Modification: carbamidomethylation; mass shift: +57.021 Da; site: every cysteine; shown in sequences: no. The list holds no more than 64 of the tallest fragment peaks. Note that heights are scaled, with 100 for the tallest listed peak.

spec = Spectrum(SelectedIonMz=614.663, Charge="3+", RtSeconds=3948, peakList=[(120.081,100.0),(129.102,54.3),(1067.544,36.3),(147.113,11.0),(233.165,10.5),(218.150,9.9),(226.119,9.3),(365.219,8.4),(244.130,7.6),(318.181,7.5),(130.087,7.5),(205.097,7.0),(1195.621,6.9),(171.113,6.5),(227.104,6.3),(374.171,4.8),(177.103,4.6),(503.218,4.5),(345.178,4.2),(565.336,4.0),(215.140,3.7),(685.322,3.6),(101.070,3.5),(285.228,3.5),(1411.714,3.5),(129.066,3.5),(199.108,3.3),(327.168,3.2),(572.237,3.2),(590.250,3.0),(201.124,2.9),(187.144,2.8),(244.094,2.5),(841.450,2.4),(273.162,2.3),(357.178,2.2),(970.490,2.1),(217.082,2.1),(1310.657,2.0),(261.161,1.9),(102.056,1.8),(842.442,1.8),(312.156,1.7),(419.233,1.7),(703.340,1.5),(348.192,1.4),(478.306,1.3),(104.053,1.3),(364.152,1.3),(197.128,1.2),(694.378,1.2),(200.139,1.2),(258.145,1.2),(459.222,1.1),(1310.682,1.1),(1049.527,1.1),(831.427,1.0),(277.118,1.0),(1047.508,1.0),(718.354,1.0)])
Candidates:
1. LGFITDKPEFESIFAK, 0.99
PTMs: none; Molecular formula: C88H132N18O25; Bond coverage: 13 of 15; Measured neutral mass: 1840.967 Da
Assignments: 147.113 -> y1+, 218.150 -> y2+, 365.219 -> y3+, 478.306 -> y4+, 565.336 -> y5+, 694.378 -> y6+, 841.450 -> y7+, 970.490 -> y8+, 1067.544 -> y9+, 1310.657 -> y11+, 1411.714 -> y12+, 171.113 -> b2+, 318.181 -> b3+, 129.102 -> y1-H2O+, 130.087 -> y1-NH3+, 200.139 -> y2-H2O+, 201.124 -> y2-NH3+, 348.192 -> y3-NH3+, 1049.527 -> y9-H2O+, 177.103 -> internal-GF-CO, 187.144 -> internal-IT-CO, 197.128 -> internal-IT-H2O, 199.108 -> internal-PE-CO, 205.097 -> internal-GF, 215.140 -> internal-IT, 217.082 -> internal-TD, 227.104 -> internal-PE, 233.165 -> internal-FI-CO, 244.130 -> internal-DK, 261.161 -> internal-FI, 277.118 -> internal-EF, 327.168 -> internal-TDK-H2O, 345.178 -> internal-TDK, 364.152 -> internal-FES, 374.171 -> internal-PEF, 419.233 -> internal-GFIT, 503.218 -> internal-PEFE, 590.250 -> internal-PEFES, 102.056 -> imm E, 120.081 -> imm F

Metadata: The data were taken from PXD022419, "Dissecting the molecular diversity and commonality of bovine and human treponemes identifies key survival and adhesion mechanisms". Recorded for this sample: material: cell pellet. The digesting enzyme was trypsin. Instrument used: Q Exactive.